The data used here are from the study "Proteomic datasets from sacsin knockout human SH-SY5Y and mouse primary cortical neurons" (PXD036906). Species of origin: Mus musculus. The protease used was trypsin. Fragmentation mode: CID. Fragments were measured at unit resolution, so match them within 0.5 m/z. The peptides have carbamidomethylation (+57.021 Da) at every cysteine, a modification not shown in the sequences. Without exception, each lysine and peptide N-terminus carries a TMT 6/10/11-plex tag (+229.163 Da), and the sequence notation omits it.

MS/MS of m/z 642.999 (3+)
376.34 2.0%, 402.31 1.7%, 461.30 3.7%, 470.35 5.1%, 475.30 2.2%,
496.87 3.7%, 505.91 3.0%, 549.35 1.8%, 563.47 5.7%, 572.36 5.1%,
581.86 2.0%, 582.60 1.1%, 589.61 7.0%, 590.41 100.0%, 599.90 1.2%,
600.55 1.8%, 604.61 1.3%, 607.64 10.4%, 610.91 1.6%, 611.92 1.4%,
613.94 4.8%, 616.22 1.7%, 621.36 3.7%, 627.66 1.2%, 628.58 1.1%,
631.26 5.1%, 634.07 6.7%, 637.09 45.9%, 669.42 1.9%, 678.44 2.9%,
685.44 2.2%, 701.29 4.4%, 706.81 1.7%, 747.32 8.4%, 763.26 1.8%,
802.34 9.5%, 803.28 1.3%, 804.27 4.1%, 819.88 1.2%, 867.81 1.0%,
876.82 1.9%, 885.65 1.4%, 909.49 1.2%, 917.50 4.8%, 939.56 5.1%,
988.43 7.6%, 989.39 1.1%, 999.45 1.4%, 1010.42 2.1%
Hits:
- NGSSGDGIAHTEGILNR (99%)
Monoisotopic mass: 1925.9758 Da; Bond coverage: 7 of 16; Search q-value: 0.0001; Protein: Phospholipid phosphatase-related protein type 4 (Plppr4, Q7TME0); Protein positions: 363-379; Order not shown by the fragments: N1-D6, G13-R17
What each peak is:
| m/z | ion |
|---|---|
| 461.30 | y8-H2O^2+ |
| 470.35 | y8^2+ |
| 505.91 | y9^2+ |
| 572.36 | y5 |
| 581.86 | y11-H2O^2+ |
| 590.41 | y11^2+ |
| 613.94 | b11^2+ |
| 637.09 | p-H2O^3+ |
| 678.44 | b12^2+ |
| 701.29 | y6 |
| 747.32 | b6 |
| 802.34 | y7 |
| 803.28 | y7 isotope |
| 804.27 | b7 |
| 917.50 | b8 |
| 939.56 | y8 |
| 988.43 | b9 |
| 989.39 | b9 isotope |
| 1010.42 | y9 |